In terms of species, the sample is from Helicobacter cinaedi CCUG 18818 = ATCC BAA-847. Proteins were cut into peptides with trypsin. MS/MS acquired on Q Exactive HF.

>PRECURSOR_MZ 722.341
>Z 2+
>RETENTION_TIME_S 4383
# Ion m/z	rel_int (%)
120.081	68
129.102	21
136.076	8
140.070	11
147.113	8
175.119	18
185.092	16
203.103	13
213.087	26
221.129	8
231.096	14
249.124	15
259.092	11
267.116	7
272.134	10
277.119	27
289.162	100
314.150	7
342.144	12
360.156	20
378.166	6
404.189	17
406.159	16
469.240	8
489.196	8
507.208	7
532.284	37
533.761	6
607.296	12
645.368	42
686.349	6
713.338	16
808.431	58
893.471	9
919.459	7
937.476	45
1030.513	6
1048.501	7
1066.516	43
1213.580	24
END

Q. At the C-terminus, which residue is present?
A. It is arginine (R).

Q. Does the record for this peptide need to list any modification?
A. No, there is none to report.

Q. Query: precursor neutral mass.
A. M = (m/z − 1.00728) × 2 = 1442.667 Da.

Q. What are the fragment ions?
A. 175.119: y1 +R | 289.162: y2 +N | 404.189: y3 +D | 532.284: y4 +K | 645.368: y5 +L | 808.431: y6 +Y | 937.476: y7 +E | 469.240: y7++ | 1066.516: y8 +E | 533.761: y8++ | 1213.580: y9 +F | 607.296: y9++ | 231.096: b2 +ET | 378.166: b3 +F | 507.208: b4 +E | 272.134: y2-NH3 | 919.459: y7-H2O | 1048.501: y8-H2O | 213.087: b2-H2O | 360.156: b3-H2O | 489.196: b4-H2O | 203.103: a2 | 713.338: prec-H2O++ | 221.129: int(TF-CO) | 249.124: int(TF) | 259.092: int(EE) | 277.119: int(FE) | 406.159: int(FEE) | 120.081: immonium F | 136.076: immonium Y

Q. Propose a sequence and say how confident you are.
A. ETFEEYLKDNR [almost certain, 99%]

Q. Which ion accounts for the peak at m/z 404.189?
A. m/z 404.189 represents y3, namely the last 3 residues (DNR), charge 1+.

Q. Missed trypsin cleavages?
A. Count: 1. Location: after K8.

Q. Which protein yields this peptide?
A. Adenine-specific DNA methylase (HCBAA847_0061, A0AAI8MLA1), residues 716 to 726 (shared; other genes: 1).

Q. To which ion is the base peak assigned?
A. Ion y2 is the peak at m/z 289.162: the last 2 residues (NR), charge 1+.